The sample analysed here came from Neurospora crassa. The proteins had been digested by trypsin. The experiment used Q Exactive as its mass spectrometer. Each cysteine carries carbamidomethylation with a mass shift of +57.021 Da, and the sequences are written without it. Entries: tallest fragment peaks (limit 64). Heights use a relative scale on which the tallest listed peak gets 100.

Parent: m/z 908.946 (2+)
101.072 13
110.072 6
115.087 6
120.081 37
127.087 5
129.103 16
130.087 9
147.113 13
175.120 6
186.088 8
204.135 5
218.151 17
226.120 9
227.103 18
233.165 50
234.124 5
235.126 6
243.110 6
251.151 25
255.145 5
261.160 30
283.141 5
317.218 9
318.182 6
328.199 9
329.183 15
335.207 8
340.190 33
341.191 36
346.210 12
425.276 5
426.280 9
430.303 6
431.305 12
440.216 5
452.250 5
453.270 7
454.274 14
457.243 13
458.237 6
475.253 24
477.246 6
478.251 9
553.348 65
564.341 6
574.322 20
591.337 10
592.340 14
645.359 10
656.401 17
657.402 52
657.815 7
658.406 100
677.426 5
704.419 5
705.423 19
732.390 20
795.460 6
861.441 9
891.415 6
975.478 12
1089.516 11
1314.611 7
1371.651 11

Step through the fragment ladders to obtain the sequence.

Precursor record: m/z 908.946 | charge 2+ | neutral mass 1815.877 Da.

y series, read from the C-terminus, beginning at water plus a proton (19.018):
y1 147.113: +128.095 = K
y2 218.151: +71.038 = A
y3 346.210: +128.059 = Q
y4 475.253: +129.043 = E
y5 574.322: +99.069 = V
y6 645.359: +71.037 = A
y7 732.390: +87.031 = S
y8 861.441: +129.051 = E
y9 975.478: +114.037 = N
y10 1089.516: +114.038 = N
y? 1371.651: +282.135 = an unassigned stretch
MH+ - last y ion: 445.23 = an unassigned stretch

b series, N-terminal residue first, counted from a proton (1.007):
b2 261.160: +260.153 = tentatively F + L/I, order unknown
b3 318.182: +57.022 = G

Between the cleavages of b 318.182 and y 1371.651, by the precursor mass: 128.06 = Q

What the steps support is [gap 260.153]GQ[gap 282.135]NNESAVEQAK; they leave the rest open.

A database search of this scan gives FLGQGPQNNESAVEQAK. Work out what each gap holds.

FL weighs 260.152, for the gap of 260.153.
GPQ weighs 282.133, for the gap of 282.135.
Its calculated mass is 1815.875 Da, and the precursor gives 1815.877.

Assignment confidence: 99%
Fragment annotation: Q immonium at 101.07; F immonium at 120.08; y1-18 at 129.10; y1-17 at 130.09; y1 at 147.11; y2 at 218.15; a2 at 233.17; int. GQG at 243.11; b2 at 261.16; int. QGP at 283.14; b3 at 318.18; y3-18 at 328.20; y3-17 at 329.18; y3 at 346.21; y4-18 at 457.24; y4 at 475.25; y5 at 574.32; y6 at 645.36; y12^2 at 657.82; y7 at 732.39; y8 at 861.44; y9 at 975.48; y10 at 1089.52; y13 at 1371.65